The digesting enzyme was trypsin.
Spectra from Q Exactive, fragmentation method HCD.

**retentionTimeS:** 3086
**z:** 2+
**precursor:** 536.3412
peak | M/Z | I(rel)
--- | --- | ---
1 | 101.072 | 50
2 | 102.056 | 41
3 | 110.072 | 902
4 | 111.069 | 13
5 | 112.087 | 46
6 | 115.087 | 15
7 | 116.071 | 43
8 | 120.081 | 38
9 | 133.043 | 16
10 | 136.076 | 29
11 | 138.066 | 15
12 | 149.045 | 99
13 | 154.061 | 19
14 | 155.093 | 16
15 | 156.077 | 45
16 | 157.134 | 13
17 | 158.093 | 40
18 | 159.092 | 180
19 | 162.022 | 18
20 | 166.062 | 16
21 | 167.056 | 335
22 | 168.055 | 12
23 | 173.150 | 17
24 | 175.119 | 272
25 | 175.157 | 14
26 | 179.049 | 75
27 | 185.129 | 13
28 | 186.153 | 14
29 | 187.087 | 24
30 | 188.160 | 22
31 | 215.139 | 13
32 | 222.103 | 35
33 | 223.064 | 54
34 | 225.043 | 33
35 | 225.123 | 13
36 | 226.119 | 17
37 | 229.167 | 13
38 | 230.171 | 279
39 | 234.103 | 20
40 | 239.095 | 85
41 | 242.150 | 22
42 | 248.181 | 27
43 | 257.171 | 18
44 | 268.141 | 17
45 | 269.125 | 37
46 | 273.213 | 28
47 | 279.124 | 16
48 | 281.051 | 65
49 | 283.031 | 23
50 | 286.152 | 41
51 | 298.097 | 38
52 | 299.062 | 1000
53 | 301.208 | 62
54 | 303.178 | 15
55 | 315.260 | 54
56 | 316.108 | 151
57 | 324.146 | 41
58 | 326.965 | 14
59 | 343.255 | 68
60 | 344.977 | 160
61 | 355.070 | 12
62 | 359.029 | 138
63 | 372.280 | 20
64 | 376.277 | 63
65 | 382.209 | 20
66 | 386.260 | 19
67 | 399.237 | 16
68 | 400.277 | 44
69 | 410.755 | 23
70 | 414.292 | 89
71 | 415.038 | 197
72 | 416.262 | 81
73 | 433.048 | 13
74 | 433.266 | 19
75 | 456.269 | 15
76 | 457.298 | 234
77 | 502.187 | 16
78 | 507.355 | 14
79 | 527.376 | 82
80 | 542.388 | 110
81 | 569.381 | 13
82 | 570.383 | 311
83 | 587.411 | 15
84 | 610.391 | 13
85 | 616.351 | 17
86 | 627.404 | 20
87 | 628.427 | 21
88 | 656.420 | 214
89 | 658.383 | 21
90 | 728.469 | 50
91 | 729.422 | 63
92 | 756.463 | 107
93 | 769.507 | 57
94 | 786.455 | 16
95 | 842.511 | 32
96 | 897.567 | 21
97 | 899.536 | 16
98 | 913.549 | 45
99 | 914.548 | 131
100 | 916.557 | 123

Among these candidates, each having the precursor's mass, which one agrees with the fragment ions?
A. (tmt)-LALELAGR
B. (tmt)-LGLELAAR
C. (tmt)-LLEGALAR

Option A, (tmt)-LALELAGR. Number of matched b and y ions: 11 for A, 5 for B and 5 for C.

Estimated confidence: fairly confident
Annotation:
- y1, 175.119
- y3, 303.178
- y4, 416.262
- y6, 658.383
- y7, 729.422
- b1, 343.255
- b2, 414.292
- b3, 527.376
- b4, 656.420
- b5, 769.507
- b7, 897.567
- y1-NH3, 158.093
- y3-NH3, 286.152
- y4-NH3, 399.237
- a1, 315.260
- a4, 628.427
- E immonium, 102.056
- R-NH3 immonium, 112.087
- tag ion, 230.171